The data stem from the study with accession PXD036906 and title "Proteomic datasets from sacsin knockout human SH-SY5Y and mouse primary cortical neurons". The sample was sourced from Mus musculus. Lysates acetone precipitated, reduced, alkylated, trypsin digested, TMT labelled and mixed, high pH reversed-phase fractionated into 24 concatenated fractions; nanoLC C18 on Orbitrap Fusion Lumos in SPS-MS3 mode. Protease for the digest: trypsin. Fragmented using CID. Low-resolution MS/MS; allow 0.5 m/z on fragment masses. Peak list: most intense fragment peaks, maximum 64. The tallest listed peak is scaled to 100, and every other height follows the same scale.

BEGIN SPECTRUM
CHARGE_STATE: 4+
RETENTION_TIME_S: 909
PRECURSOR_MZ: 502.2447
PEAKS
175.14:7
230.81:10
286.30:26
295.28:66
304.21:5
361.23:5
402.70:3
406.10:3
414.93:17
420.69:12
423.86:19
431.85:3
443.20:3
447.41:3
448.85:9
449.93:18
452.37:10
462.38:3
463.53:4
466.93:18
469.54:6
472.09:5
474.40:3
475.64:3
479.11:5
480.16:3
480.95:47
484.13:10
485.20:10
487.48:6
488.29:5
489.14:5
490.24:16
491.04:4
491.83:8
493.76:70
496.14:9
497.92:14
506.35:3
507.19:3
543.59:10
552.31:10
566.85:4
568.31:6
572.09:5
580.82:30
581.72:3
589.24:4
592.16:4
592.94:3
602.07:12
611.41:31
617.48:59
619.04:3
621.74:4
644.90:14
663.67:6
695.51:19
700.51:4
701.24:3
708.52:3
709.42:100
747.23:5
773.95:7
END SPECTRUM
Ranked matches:
#1 [TMT6plex]-MEQERQEQEERER (0.99)
PTMs: a TMT 6/10/11-plex tag on the N-terminus
Elemental formula: C76[13C]4H133N26[15N]O31S
Mass error: +0.5 ppm
Share of listed intensity explained: 45%
Measured neutral mass: 2004.950 Da
Identified fragments: 175.14 (y1), 304.21 (y2), 230.81 (y3 2+), 589.24 (y4), 295.28 (y4 2+), 423.86 (y6 2+), 552.31 (y8 2+), 420.69 (y9 3+), 361.23 (b1), 490.24 (b2), 747.23 (b4), 452.37 (b5 2+), 580.82 (b7 2+), 644.90 (b8 2+), 709.42 (b9 2+), 773.95 (b10 2+), 611.41 (b12 3+), 497.92 (p-H2O 4+), 491.04 (b2 isotope)